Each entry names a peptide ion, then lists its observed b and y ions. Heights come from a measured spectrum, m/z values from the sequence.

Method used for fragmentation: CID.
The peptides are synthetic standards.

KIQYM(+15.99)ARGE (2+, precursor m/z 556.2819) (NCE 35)
m/z 205.082 | h 1 | label y2
m/z 216.614 | h 1 | label y4(2+)
m/z 242.186 | h 19 | label b2
m/z 267.158 | h 1 | label b4(2+)
m/z 290.131 | h 2 | label y5(2+)
m/z 340.675 | h 1 | label b5(2+)
m/z 361.183 | h 13 | label y3
m/z 370.245 | h 10 | label b3
m/z 371.663 | h 7 | label y6(2+)
m/z 376.194 | h 1 | label b6(2+)
m/z 432.220 | h 18 | label y4
m/z 435.692 | h 5 | label y7(2+)
m/z 454.245 | h 20 | label b7(2+)
m/z 482.755 | h 12 | label b8(2+)
m/z 492.234 | h 76 | label y8(2+)
m/z 533.308 | h 20 | label b4
m/z 579.255 | h 18 | label y5
m/z 680.344 | h 5 | label b5
m/z 742.319 | h 63 | label y6
m/z 751.381 | h 5 | label b6
m/z 870.377 | h 100 | label y7
m/z 964.503 | h 10 | label b8
m/z 983.461 | h 57 | label y8

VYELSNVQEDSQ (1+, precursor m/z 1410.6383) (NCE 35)
m/z 478.178 | h 5 | label y4
m/z 505.266 | h 4 | label b4
m/z 606.237 | h 44 | label y5
m/z 705.305 | h 23 | label y6
m/z 706.341 | h 15 | label b6
m/z 805.409 | h 100 | label b7
m/z 819.348 | h 28 | label y7
m/z 906.380 | h 44 | label y8
m/z 933.468 | h 55 | label b8
m/z 1019.464 | h 50 | label y9
m/z 1062.510 | h 77 | label b9
m/z 1148.507 | h 38 | label y10
m/z 1177.537 | h 99 | label b10
m/z 1264.569 | h 100 | label b11
m/z 1311.570 | h 4 | label y11

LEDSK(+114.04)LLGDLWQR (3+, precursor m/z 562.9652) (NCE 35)
m/z 175.119 | h 5 | label y1
m/z 243.134 | h 22 | label b2
m/z 245.132 | h 5 | label y3(2+)
m/z 301.674 | h 7 | label y4(2+)
m/z 303.178 | h 17 | label y2
m/z 358.161 | h 10 | label b3
m/z 359.188 | h 5 | label y5(2+)
m/z 387.698 | h 8 | label y6(2+)
m/z 400.711 | h 5 | label b6(2+)
m/z 444.240 | h 19 | label y7(2+)
m/z 445.193 | h 13 | label b4
m/z 457.253 | h 45 | label b7(2+)
m/z 485.764 | h 13 | label b8(2+)
m/z 489.257 | h 87 | label y3
m/z 500.782 | h 7 | label y8(2+)
m/z 543.277 | h 57 | label b9(2+)
m/z 599.819 | h 24 | label b10(2+)
m/z 602.341 | h 20 | label y4
m/z 621.851 | h 6 | label y9(2+)
m/z 665.367 | h 8 | label y10(2+)
m/z 687.331 | h 9 | label b5
m/z 692.859 | h 10 | label b11(2+)
m/z 717.368 | h 27 | label y5
m/z 722.881 | h 95 | label y11(2+)
m/z 756.888 | h 7 | label b12(2+)
m/z 774.389 | h 100 | label y6
m/z 787.402 | h 27 | label y12(2+)
m/z 800.415 | h 30 | label b6
m/z 887.473 | h 12 | label y7
m/z 913.499 | h 11 | label b7
m/z 970.520 | h 3 | label b8
m/z 1000.557 | h 2 | label y8
m/z 1085.547 | h 4 | label b9
m/z 1198.631 | h 1 | label b10

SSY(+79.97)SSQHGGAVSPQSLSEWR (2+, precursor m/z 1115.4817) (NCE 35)
m/z 361.198 | h 10 | label y2
m/z 418.101 | h 1 | label b3
m/z 490.241 | h 3 | label y3
m/z 505.133 | h 2 | label b4
m/z 577.273 | h 12 | label y4
m/z 690.357 | h 5 | label y5
m/z 720.224 | h 3 | label b6
m/z 755.873 | h 3 | label y14(2+)
m/z 777.389 | h 15 | label y6
m/z 819.903 | h 1 | label y15(2+)
m/z 857.283 | h 22 | label b7
m/z 863.419 | h 7 | label y16(2+)
m/z 870.865 | h 1 | label b17(2+)
m/z 905.448 | h 4 | label y7
m/z 906.935 | h 6 | label y17(2+)
m/z 914.304 | h 12 | label b8
m/z 971.325 | h 10 | label b9
m/z 1002.500 | h 75 | label y8
m/z 1028.426 | h 6 | label b19(2+)
m/z 1042.363 | h 30 | label b10
m/z 1071.966 | h 15 | label y19(2+)
m/z 1089.532 | h 100 | label y9
m/z 1141.431 | h 49 | label b11
m/z 1188.601 | h 23 | label y10
m/z 1228.463 | h 13 | label b12
m/z 1259.638 | h 10 | label y11
m/z 1316.659 | h 18 | label y12
m/z 1373.681 | h 51 | label y13
m/z 1453.574 | h 12 | label b14
m/z 1510.740 | h 22 | label y14
m/z 1638.798 | h 2 | label y15
m/z 1653.690 | h 4 | label b16
m/z 1740.723 | h 1 | label b17
m/z 1869.765 | h 8 | label b18

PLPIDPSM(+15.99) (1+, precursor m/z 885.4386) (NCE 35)
m/z 308.197 | h 2 | label b3
m/z 350.138 | h 26 | label y3
m/z 421.281 | h 3 | label b4
m/z 465.165 | h 16 | label y4
m/z 536.308 | h 43 | label b5
m/z 633.361 | h 1 | label b6
m/z 675.302 | h 100 | label y6
m/z 720.393 | h 9 | label b7
m/z 788.386 | h 2 | label y7

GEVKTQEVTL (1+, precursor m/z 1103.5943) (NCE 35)
m/z 414.235 | h 2 | label b4
m/z 515.282 | h 10 | label b5
m/z 589.319 | h 2 | label y5
m/z 643.341 | h 8 | label b6
m/z 772.384 | h 25 | label b7
m/z 818.462 | h 16 | label y7
m/z 871.452 | h 100 | label b8
m/z 917.530 | h 31 | label y8
m/z 972.500 | h 66 | label b9

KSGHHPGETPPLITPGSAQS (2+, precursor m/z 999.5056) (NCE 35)
m/z 392.178 | h 3 | label y4
m/z 410.215 | h 7 | label b4
m/z 546.252 | h 100 | label y6
m/z 547.274 | h 50 | label b5
m/z 644.326 | h 1 | label b6
m/z 647.299 | h 70 | label y7
m/z 676.359 | h 4 | label b13(2+)
m/z 701.348 | h 3 | label b7
m/z 726.883 | h 6 | label b14(2+)
m/z 760.384 | h 5 | label y8
m/z 775.410 | h 5 | label b15(2+)
m/z 794.902 | h 3 | label y16(2+)
m/z 803.920 | h 2 | label b16(2+)
m/z 830.390 | h 21 | label b8
m/z 847.436 | h 11 | label b17(2+)
m/z 863.431 | h 2 | label y17(2+)
m/z 873.468 | h 10 | label y9
m/z 882.955 | h 41 | label b18(2+)
m/z 891.942 | h 10 | label y18(2+)
m/z 931.438 | h 44 | label b9
m/z 935.458 | h 15 | label y19(2+)
m/z 946.984 | h 75 | label b19(2+)
m/z 970.520 | h 4 | label y10
m/z 1028.491 | h 2 | label b10
m/z 1067.573 | h 64 | label y11
m/z 1125.544 | h 2 | label b11
m/z 1168.621 | h 10 | label y12
m/z 1238.628 | h 18 | label b12
m/z 1351.712 | h 81 | label b13
m/z 1354.685 | h 4 | label y14
m/z 1451.738 | h 31 | label y15
m/z 1452.759 | h 82 | label b14
m/z 1588.797 | h 5 | label y16
m/z 1606.834 | h 1 | label b16

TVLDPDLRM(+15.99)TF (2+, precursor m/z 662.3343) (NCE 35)
m/z 201.123 | h 12 | label b2
m/z 267.134 | h 4 | label y2
m/z 314.207 | h 11 | label b3
m/z 399.694 | h 1 | label y6(2+)
m/z 414.169 | h 3 | label y3
m/z 429.234 | h 32 | label b4
m/z 448.221 | h 58 | label y7(2+)
m/z 505.734 | h 7 | label y8(2+)
m/z 526.287 | h 2 | label b5
m/z 529.271 | h 3 | label b9(2+)
m/z 562.276 | h 91 | label y9(2+)
m/z 570.270 | h 30 | label y4
m/z 579.795 | h 56 | label b10(2+)
m/z 611.810 | h 10 | label y10(2+)
m/z 641.314 | h 7 | label b6
m/z 683.354 | h 14 | label y5
m/z 754.398 | h 9 | label b7
m/z 798.381 | h 6 | label y6
m/z 895.434 | h 100 | label y7
m/z 910.499 | h 7 | label b8
m/z 1010.461 | h 46 | label y8
m/z 1057.535 | h 5 | label b9
m/z 1123.545 | h 38 | label y9
m/z 1158.582 | h 4 | label b10